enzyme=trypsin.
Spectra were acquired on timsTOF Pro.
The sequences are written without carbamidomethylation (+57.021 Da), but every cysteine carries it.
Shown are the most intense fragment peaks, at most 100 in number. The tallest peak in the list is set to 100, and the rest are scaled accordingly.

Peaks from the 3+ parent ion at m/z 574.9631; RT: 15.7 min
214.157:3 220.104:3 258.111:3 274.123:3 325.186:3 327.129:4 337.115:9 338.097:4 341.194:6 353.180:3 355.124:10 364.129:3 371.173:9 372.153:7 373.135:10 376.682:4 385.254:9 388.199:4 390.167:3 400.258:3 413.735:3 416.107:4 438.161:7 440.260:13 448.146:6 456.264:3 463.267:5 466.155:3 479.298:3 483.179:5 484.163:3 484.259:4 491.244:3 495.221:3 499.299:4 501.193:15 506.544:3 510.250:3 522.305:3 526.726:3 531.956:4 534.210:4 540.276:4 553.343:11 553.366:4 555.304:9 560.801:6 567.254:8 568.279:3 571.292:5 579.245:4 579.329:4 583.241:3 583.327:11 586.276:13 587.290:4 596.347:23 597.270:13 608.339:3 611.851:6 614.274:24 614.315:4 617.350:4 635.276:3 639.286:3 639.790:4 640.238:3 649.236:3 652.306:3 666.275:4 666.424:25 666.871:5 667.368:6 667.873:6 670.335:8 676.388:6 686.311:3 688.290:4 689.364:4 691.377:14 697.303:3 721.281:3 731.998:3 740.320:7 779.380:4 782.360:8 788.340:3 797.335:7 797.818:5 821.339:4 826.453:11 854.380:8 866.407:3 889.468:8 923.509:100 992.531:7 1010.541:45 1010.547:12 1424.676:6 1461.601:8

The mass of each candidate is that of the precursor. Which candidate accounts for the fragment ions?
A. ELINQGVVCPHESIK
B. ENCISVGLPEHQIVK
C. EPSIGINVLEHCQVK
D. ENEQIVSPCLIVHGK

Selected: D, ENEQIVSPCLIVHGK. How many b and y ions does each candidate match? 0 for A, 0 for B, 1 for C and 13 for D.

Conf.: 99%
Matched peaks:
ion	m/z
y3	341.19
b3-H2O	355.12
int PCL	371.17
int NEQ	372.15
b3	373.14
y7++	413.74
y4	440.26
b4-H2O	483.18
b4-NH3	484.16
int PCLI	484.26
b4	501.19
y5	553.34
y10++	555.30
int PCLIV	583.33
y11++	611.85
b5	614.27
y6	666.42
y12-H2O++	666.87
y12-NH3++	667.37
y12-NH3++ isotope	667.87
b7-H2O	782.36
y7	826.45
y8	923.51
y9-H2O	992.53
y9	1010.55